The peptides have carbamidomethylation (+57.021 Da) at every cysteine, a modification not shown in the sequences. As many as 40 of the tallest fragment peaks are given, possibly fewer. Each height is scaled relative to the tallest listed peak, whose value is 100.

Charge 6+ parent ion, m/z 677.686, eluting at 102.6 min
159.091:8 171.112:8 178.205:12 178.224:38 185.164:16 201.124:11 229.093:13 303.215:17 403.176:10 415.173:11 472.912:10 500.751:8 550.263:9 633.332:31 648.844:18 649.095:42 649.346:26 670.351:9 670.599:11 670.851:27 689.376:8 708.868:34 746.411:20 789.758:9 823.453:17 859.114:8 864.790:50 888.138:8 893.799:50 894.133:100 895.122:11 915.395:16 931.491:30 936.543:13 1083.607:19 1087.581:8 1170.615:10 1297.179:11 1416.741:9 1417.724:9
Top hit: NNWEK[GG]EIAAVISPELEHLDKTLPTMNNLISQDKR
Conf.: fairly confident, 90%
PTMs: a diglycine remnant of ubiquitin on K5
Matched intensity: 56%
From protein: E3 ubiquitin-protein ligase RNF213 (RNF213, Q63HN8)
Ion assignments:
imm. W 159.09
internal AV 171.11
internal IS 201.12
b2 229.09
y2 303.22
b3 415.17
y12+++ 472.91
b8++ 550.26
y5 633.33
y12++ 708.87
y6 746.41
y22+++ 864.79
y23+++ 893.80
y23+++ isotope 894.13
b6 915.40
y24+++ 931.49
y9 1087.58
y12 1416.74

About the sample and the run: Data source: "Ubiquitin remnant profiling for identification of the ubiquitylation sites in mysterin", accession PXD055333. Organism of origin: Homo sapiens. Protein cleavage by trypsin. Instrument: Orbitrap Fusion Lumos (fragmentation by HCD).